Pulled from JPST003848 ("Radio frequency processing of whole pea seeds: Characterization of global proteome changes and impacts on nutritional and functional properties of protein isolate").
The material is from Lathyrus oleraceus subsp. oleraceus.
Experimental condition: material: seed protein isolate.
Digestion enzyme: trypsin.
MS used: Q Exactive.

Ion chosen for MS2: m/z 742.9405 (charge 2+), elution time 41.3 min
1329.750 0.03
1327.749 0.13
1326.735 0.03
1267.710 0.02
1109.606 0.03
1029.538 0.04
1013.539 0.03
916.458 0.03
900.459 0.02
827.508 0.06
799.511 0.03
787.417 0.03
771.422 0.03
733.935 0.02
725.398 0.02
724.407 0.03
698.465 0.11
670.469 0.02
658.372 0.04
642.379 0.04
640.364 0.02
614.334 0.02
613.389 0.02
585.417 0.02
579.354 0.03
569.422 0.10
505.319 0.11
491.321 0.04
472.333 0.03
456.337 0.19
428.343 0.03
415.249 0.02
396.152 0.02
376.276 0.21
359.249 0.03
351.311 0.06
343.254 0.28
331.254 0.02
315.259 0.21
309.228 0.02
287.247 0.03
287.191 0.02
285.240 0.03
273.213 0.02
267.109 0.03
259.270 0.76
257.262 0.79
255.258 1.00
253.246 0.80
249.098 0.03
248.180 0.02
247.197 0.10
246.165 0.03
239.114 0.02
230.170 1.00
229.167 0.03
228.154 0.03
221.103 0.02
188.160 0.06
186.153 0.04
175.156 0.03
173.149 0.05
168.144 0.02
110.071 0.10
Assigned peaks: {"376.28": "y1 +K(+229.16)", "505.32": "y2 +E", "658.37": "y3 +H(+15.99)", "787.42": "y4 +E", "916.46": "y5 +E", "1029.54": "y6 +L", "343.25": "b1 +(+229.16)-I", "456.34": "b2 +L", "569.42": "b3 +L", "698.47": "b4 +E", "827.51": "b5 +E", "1109.61": "b7 +H(+15.99)E", "359.25": "y1-NH3", "640.36": "y3-H2O", "315.26": "a1", "428.34": "a2", "670.47": "a4", "799.51": "a5", "733.94": "p-H2O²⁺", "110.07": "H immonium", "230.17": "intact tag"}
Proposed peptides:
#1 (+229.16)-ILLEEH(+15.99)EK(+229.16), 90%
Precursor mass error: +0.8 ppm; Explained intensity: 37%; Cleavages seen: 7 of 7; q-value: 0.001; Measured neutral mass: 1483.866 Da; Stretches of unproven order: none